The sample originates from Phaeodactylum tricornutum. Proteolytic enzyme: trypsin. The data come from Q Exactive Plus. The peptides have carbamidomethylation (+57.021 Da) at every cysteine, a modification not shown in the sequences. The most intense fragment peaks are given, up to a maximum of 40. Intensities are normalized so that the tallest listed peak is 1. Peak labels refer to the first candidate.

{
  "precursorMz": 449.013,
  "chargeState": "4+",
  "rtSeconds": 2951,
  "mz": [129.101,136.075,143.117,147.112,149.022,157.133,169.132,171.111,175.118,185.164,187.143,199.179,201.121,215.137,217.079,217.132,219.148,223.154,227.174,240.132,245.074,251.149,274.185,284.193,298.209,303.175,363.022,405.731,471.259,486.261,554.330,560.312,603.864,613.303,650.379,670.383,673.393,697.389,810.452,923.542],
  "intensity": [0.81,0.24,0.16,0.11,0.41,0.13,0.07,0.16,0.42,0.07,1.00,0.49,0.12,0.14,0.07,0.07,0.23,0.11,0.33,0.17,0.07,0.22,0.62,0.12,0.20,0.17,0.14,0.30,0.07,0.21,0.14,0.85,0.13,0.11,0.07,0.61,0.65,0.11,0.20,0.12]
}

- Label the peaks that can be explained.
  y1 175.118
y3 303.175
y6 560.312
y7 673.393
y8 810.452
y8++ 405.731
y9 923.542
y11++ 554.330
y12++ 603.864
b2 215.137
y5-NH3 486.261
a2 187.143
VA-CO internal 143.117
VA internal 171.111
LL-CO internal 199.179
SL internal 201.121
DE-CO internal 217.079
LH-CO internal 223.154
LL internal 227.174
DE internal 245.074
LH internal 251.149
VAL internal 284.193
ALL internal 298.209

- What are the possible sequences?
  * TLDEKVALLHLGSLGAR (firm, 99%)

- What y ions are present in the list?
  y1, y3, y6, y7, y8, y9, y11 and y12.

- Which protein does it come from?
  Adenosylhomocysteinase (PHATRDRAFT_18319, B7FT14), residues 438 to 454.

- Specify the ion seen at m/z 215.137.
  m/z 215.137, ion b2, the first 2 residues (TL), charge 1+.